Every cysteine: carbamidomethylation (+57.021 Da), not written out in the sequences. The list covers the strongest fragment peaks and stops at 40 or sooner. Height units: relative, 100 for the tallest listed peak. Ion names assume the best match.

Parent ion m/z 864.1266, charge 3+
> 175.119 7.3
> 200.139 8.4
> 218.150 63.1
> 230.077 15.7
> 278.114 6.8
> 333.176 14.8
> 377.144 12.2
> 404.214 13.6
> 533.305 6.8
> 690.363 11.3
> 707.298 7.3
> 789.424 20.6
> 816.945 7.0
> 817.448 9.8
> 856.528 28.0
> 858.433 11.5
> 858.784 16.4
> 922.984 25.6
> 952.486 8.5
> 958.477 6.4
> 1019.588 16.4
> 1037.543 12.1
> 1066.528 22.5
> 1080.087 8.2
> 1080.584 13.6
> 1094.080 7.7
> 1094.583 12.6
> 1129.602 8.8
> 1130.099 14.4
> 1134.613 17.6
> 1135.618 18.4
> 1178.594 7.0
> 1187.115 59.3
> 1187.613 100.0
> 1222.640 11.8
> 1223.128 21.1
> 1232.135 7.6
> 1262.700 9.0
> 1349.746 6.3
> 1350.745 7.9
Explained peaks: 218.150 [y2 +AK], 333.176 [y3 +D], 404.214 [y4 +A], 958.477 [y9], 690.363 [b6], 789.424 [b7 +V], 952.486 [b8 +Y], 1066.528 [b9 +N], 816.945 [b14(2+)], 922.984 [b16(2+) +PD], 1037.543 [b18(2+) +QT], 1094.080 [b19(2+) +I], 1129.602 [b20(2+) +A], 1187.115 [b21(2+) +D], 1222.640 [b22(2+) +A], 200.139 [y2-H2O], 1178.594 [b21-NH3(2+)], 278.114 [YN internal], 817.448 [b14(2+) 13C], 1094.583 [b19(2+) 13C], 1130.099 [b20(2+) 13C], 1187.613 [b21(2+) 13C]
Top hit: RFESGIVYNPVTLRPDQTIADAK [0.99]
Mods: none | Formula: C115H184N32O36 | Mass error: +1.1 ppm | Matched intensity: 66% | Stretches of unproven order: R1-I6, P10-R14, P15-D16, Q17-T18

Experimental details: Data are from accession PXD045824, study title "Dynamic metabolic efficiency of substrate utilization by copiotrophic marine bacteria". Organisms in this study: Alteromonas macleodii and Ruegeria pomeroyi DSS-3. Protein extracts, tryptic digest; trap and C18 Reprosil-Gold nanoLC column, 190 min formic acid/acetonitrile gradient; Orbitrap Fusion, orbitrap MS1 at 240000 resolution, data-dependent ion-trap MS/MS, label-free. Sample details: strain: DSS-3; material: cells; medium: glucose + acetate. Digestion of the proteins employed trypsin. Source instrument: Orbitrap Fusion.